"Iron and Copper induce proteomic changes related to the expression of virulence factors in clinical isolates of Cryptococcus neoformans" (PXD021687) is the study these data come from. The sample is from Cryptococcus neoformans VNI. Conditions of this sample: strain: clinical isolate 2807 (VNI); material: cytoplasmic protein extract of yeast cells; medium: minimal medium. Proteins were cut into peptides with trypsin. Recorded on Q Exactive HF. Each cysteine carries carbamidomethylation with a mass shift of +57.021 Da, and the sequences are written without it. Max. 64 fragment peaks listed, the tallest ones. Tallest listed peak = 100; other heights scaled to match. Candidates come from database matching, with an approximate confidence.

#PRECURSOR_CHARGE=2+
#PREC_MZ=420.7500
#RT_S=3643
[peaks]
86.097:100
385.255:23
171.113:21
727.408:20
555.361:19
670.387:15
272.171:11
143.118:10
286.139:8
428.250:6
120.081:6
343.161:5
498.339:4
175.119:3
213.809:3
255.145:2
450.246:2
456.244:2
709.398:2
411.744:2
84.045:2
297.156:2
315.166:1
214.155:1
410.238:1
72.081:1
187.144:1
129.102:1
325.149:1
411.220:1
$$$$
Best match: LGDGILPR (0.99)
Formula: C37H65N11O11
Calculated mass: 839.4865 Da
Intensity explained: 92%
Backbone bonds with an ion: 7 of 7
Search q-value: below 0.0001
Protein: 2-oxoglutarate dehydrogenase, mitochondrial (CNAG_03674, J9VKN8)
Protein positions: 183-190
Species: Cryptococcus neoformans
Observed mass: 839.485 Da
Explained peaks:
86.097	L/I immonium
143.118	a2
171.113	b2
175.119	y1
255.145	y2-NH3
272.171	y2
286.139	b3
315.166	a4
325.149	b4-H2O
343.161	b4
385.255	y3
411.744	parent-H2O^2+
428.250	a5
456.244	b5
498.339	y4
555.361	y5
670.387	y6
709.398	y7-H2O
727.408	y7